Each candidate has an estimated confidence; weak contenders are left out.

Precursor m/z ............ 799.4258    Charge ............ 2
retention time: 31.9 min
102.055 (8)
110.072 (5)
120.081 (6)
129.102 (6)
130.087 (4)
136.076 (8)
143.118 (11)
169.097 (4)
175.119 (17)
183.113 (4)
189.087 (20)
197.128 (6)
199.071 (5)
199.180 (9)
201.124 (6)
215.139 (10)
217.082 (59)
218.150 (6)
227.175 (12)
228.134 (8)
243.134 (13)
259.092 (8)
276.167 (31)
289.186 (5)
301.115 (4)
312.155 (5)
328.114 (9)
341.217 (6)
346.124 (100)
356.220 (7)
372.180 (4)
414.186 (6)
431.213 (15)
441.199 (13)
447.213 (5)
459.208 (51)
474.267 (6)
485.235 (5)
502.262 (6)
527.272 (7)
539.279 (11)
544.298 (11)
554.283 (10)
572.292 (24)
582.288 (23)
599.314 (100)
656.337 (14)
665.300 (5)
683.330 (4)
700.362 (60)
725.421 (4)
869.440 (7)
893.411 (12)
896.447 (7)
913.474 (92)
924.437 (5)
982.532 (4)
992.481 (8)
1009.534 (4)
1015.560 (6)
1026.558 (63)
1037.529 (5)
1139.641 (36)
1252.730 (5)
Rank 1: SEEILINVTPPETR
Confidence: very strong
Formula: C69H116N18O25
Monoisotopic mass: 1596.8359 Da
Cleavages seen: 10 of 13
Measured neutral mass: 1596.837 Da
Order not fixed by the main ion series: S1-E2, N7-V8, P11-E12
Peak annotations:
imm(E)	102.06
y1	175.12
int(VT-H2O)	183.11
a2	189.09
b2-H2O	199.07
int(IL-CO)	199.18
int(VT)	201.12
int(EI-CO)	215.14
b2	217.08
int(IL)	227.18
int(IN)	228.13
int(EI)	243.13
int(EE)	259.09
y2	276.17
b3-H2O	328.11
int(LIN)	341.22
b3	346.12
int(EIL)	356.22
a4	431.21
b4-H2O	441.20
b4	459.21
y4-NH3	485.24
y4	502.26
a5	544.30
b5-H2O	554.28
b5	572.29
y5-NH3	582.29
y5	599.31
y6-NH3	683.33
y6	700.36
y8-NH3	896.45
y8	913.47
y9-NH3	1009.53
y9	1026.56
y10	1139.64
y11	1252.73

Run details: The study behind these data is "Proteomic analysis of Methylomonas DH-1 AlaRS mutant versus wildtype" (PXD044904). Species sampled: Methylomonas sp. Experimental condition: strain: DH-1; material: cells; medium: nitrate mineral salts medium with 20% methane. Protein cleavage by trypsin. The instrument was Q Exactive Plus, and the fragmentation method was HCD.